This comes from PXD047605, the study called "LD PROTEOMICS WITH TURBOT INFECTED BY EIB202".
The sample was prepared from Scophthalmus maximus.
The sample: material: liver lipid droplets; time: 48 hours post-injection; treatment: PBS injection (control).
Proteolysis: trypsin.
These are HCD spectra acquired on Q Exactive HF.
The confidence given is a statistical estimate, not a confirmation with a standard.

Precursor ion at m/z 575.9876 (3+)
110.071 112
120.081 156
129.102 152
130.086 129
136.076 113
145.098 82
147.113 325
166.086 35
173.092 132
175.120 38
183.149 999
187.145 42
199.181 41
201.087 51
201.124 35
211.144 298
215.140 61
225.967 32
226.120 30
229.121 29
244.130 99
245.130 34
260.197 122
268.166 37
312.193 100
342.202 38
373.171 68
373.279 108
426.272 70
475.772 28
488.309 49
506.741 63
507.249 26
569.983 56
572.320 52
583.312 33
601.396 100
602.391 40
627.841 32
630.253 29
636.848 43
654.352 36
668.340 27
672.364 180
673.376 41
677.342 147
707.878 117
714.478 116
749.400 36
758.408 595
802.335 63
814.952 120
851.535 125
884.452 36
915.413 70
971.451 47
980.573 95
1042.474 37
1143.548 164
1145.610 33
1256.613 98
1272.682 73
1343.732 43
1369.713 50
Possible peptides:
1. PITAAEYEHIIDILK (high)
Modifications: none
Chemical formula: C80H128N18O24
Calculated monoisotopic mass: 1724.9349 Da
Precursor mass error: +3.5 ppm
Bond coverage: 14 of 14
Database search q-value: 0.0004
Measured neutral mass: 1724.941 Da
Matched peaks: 183.149: a2, 758.408: y13^2, 147.113: y1, 211.144: b2, 672.364: y11^2, 129.102: y1-H2O, 677.342: b12^2, 173.092: int(TA), 130.086: y1-NH3, 851.535: y7, 260.197: y2, 814.952: y14^2, 707.878: y12^2, 714.478: y6, 136.076: imm(Y), 110.071: imm(H), 373.279: y3, 312.193: b3, 601.396: y5, 244.130: int(TAA), 980.573: y8, 145.098: int(TA-CO), 1272.682: y10, 426.272: y7^2, 373.171: int(TAAE), 506.741: b9^2, 215.140: int(IT), 569.983: p-H2O^3, 572.320: y9^2, 201.087: int(AE), 488.309: y4, 636.848: y10^2, 1343.732: y11, 187.145: y3^2, 342.202: int(IID), 749.400: y13-H2O^2, 583.312: b6, 627.841: y10-H2O^2, 226.120: int(TAA-H2O), 668.340: b12-H2O^2